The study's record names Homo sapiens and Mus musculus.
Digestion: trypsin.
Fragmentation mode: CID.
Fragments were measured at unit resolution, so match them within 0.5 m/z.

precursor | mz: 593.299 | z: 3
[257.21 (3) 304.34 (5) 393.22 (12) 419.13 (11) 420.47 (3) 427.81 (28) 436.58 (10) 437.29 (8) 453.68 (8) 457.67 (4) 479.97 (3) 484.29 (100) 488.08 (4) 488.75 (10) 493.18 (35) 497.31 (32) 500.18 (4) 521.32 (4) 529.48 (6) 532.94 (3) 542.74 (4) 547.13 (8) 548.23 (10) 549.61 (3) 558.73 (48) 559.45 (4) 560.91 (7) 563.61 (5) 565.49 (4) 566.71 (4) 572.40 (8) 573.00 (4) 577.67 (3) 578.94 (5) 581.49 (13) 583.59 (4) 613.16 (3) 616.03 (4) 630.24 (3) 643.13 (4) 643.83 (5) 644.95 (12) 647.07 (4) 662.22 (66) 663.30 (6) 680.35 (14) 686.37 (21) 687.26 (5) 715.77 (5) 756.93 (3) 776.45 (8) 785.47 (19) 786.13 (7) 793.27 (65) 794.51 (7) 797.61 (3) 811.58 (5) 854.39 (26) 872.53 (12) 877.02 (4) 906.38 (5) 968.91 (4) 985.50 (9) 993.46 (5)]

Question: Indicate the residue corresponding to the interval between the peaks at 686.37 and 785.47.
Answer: The observed gap, 99.10, agrees with the residue mass of valine (V), 99.07.

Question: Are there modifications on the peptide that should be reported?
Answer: Yes, as follows: a TMT 6/10/11-plex tag on the N-terminus.

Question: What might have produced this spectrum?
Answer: [+229.1629]-VEEVVSLMNEDER
Certainty: very high

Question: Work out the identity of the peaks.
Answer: [(393.22, "b5^2"), (419.13, "y3"), (427.81, "b6-H2O^2"), (436.58, "b6^2"), (453.68, "y7^2"), (484.29, "b7-H2O^2"), (493.18, "b7^2"), (497.31, "y8^2"), (547.13, "y9^2"), (548.23, "y4"), (558.73, "b8^2"), (662.22, "y5"), (663.30, "y5 isotope"), (680.35, "b10^2"), (686.37, "b4"), (687.26, "b4 isotope"), (785.47, "b5"), (793.27, "y6"), (854.39, "b6-H2O"), (872.53, "b6"), (906.38, "y7"), (985.50, "b7"), (993.46, "y8")]

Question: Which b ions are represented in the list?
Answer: b4, b5, b6, b7, b8 and b10.

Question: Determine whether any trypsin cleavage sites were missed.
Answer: Zero missed sites.

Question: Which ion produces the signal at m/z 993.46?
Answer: The peak at m/z 993.46 is assigned to y8, which represents the last 8 residues (SLMNEDER), charge 1+.

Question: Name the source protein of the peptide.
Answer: Inhibitor of nuclear factor kappa-B kinase subunit beta (Ikbkb, O88351, Mus musculus), residues 629 to 641.